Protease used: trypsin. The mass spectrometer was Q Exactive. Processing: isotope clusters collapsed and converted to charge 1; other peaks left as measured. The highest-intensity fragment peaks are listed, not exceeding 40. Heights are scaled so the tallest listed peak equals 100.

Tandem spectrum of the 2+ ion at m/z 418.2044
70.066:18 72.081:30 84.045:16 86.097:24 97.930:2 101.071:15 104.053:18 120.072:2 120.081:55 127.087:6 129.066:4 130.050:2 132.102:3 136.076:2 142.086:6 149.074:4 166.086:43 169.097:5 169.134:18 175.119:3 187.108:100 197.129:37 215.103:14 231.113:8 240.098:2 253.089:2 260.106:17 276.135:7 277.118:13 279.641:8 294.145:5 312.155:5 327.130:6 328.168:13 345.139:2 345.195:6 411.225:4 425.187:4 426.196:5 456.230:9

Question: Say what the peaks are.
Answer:
166.086: y1
294.145: y2
425.187: y3
215.103: b2
312.155: b3
411.225: b4
276.135: y2-H2O
277.118: y2-NH3
187.108: a2
169.134: int(VP-CO)
197.129: int(VP)
260.106: int(MQ)
328.168: int(PVM)
456.230: int(PVMQ)
70.066: imm. P
72.081: imm. V
84.045: imm. Q-NH3
101.071: imm. Q
104.053: imm. M
120.081: imm. F

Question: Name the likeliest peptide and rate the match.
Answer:
- DVPVMQF | 0.95

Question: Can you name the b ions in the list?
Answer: b2, b3 and b4.